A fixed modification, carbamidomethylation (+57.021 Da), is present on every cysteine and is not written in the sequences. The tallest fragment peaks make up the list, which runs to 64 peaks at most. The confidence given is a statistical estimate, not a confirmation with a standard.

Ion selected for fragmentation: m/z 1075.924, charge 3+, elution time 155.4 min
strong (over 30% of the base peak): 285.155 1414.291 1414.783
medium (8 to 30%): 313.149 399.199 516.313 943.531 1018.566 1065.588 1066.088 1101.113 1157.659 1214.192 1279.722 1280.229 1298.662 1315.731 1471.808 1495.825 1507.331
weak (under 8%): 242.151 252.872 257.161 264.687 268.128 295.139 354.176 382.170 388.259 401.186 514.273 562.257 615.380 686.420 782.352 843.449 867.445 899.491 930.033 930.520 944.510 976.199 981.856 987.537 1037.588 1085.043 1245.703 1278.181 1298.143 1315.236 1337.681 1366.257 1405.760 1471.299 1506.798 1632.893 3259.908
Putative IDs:
- NVANPTAMLLAGVDLLHHLNLGQFAVQIQK (confidence 99%)
Calculated mass: 3224.7492 Da | Intensity explained: 78% | Backbone bonds with an ion: 19 of 29 | Protein: Isocitrate dehydrogenase [NAD] subunit, mitochondrial (NEMVEDRAFT_v1g173016, A7SPW9) | Position in protein: 335-364 | Observed mass: 3224.750 Da | Order not shown by the fragments: N1-V2, P5-T6, G12-V13, H18-L19, N20-L21, G22-F24, I28-K30
Fragment ions:
242.151 internal-QI
257.161 a3+
268.128 b3-NH3+
285.155 b3+
295.139 internal-NPT-H2O
313.149 internal-NPT
382.170 b4-NH3+
388.259 y3+
399.199 b4+
401.186 internal-PTAM
516.313 y4+
615.380 y5+
686.420 y6+
782.352 b8-NH3+
930.033 y16++
944.510 y8-NH3+
987.537 y17++
1018.566 y9+
1065.588 y19++
1066.088 y19++ M+1
1101.113 y20++
1157.659 y21++
1214.192 y22++
1245.703 y11+
1279.722 y23++
1280.229 y23++ M+1
1315.236 y24++
1315.731 y24++ M+1
1405.760 y26-NH3++
1414.291 y26++
1414.783 y26++ M+1
1471.299 y27++
1495.825 y13+
1506.798 y28++
1632.893 y14+

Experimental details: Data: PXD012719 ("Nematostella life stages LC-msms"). Organism: Nematostella vectensis. The digestion used trypsin. Which instrument and fragmentation? Q Exactive and HCD.